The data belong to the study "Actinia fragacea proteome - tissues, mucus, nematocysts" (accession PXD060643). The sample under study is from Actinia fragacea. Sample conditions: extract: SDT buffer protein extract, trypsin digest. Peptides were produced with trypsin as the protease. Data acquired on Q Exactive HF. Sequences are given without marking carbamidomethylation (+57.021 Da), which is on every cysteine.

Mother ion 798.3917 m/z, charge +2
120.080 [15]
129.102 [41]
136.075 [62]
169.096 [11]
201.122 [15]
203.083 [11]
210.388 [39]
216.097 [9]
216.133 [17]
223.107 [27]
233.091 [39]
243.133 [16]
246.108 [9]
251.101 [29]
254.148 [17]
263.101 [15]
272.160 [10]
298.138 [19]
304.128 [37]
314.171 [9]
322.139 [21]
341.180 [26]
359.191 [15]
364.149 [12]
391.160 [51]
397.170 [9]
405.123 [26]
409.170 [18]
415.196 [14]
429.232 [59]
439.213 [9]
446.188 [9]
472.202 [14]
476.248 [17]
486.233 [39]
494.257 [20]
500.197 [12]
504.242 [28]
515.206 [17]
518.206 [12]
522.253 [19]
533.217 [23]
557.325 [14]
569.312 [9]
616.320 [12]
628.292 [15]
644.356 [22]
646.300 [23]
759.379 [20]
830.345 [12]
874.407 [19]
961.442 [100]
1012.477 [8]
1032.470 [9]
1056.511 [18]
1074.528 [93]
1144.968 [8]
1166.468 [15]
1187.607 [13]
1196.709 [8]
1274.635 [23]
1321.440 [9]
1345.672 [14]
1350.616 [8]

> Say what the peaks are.
y9	961.442
y10	1074.528
immonium Y	136.075
y4	429.232
b4-H2O	391.160
b2-H2O	233.091
b3-H2O	304.128
b2	251.101
b5-H2O	504.242
a2	223.107
internal-SDDS	405.123
y12	1274.635
y6	644.356
b3	322.139
y7	759.379
a5	494.257
y8	874.407
internal-PAE	298.138
b5	522.253
b4	409.170
y10-H2O	1056.511
internal-SK	216.133
internal-ASI-H2O	254.148
y2-H2O	243.133
internal-SI	201.122
internal-SASI	359.191
y5	557.325
y13	1345.672
y11	1187.607
internal-PA	169.096
internal-ASI	272.160
internal-SAS	246.108
y3-H2O	314.171
internal-DDSK	446.188

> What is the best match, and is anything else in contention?
YSASIISDDSKPAEL, secure, 99%